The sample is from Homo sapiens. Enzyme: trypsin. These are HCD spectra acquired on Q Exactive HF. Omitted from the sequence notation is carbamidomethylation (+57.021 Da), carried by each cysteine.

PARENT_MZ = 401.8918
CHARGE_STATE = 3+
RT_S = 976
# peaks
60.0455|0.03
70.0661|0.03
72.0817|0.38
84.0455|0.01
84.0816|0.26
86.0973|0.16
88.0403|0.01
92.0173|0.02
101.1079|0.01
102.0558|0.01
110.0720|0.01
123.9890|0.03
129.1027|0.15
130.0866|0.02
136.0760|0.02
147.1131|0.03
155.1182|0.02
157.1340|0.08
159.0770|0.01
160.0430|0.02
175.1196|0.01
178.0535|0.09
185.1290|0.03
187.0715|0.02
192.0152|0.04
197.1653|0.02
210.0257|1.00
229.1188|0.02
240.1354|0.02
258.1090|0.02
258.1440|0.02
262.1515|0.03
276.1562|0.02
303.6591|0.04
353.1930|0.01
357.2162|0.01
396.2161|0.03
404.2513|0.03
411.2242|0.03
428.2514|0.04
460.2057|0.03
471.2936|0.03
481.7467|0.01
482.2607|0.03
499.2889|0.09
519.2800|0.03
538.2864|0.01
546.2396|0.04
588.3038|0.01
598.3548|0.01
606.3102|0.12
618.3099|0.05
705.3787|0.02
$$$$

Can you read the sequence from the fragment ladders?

The precursor at m/z 401.8918, charge 3+, has a neutral mass of 1202.654 Da.

y ladder, starting at 19.018 for water plus a proton, read from the C-terminus:
y1 147.1131: +128.0953 = K
y2 276.1562: +129.0431 = E
y3 404.2513: +128.0951 = K
y4 519.2800: +115.0287 = D
y5 606.3102: +87.0302 = S
y6 705.3787: +99.0685 = V
What remains between the final y ion and the whole peptide (MH+)? 498.28 = an unresolved gap

The b series goes from the N-terminus, and its starting value is a proton (1.007):
b(n) 357.2162: +356.2089 = an unresolved gap
b(n) 428.2514: +71.0352 = A
b(n) 499.2889: +71.0375 = A
b(n) 598.3548: +99.0659 = V

These steps get as far as {356.2089}AAVSDKEK, leaving the gaps open.

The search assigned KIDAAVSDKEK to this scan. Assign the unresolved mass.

356.2089 = KID (calculated 356.206)
Whole peptide: calculated 1202.651 Da, measured 1202.654.

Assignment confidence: 99%
Ions assigned: 72.08 imm. V, 84.08 imm. K-NH3, 86.10 imm. L/I, 129.10 y1-H2O, 606.31 y5, 499.29 b5, 303.66 y5++, 428.25 b4, 60.05 imm. S, 482.26 b5-NH3, 471.29 a5, 519.28 y4, 396.22 precursor-NH3+++, 411.22 b4-NH3, 147.11 y1, 404.25 y3, 460.21 SDKE internal, 130.09 y1-NH3, 705.38 y6, 258.11 DAA internal, 276.16 y2, 258.14 y2-H2O, 84.05 imm. E-H2O, 102.06 imm. E, 353.19 y6++, 538.29 y10++, 598.35 b6, 101.11 a1, 88.04 imm. D, 481.75 y9++, 588.30 y5-H2O, 357.22 b3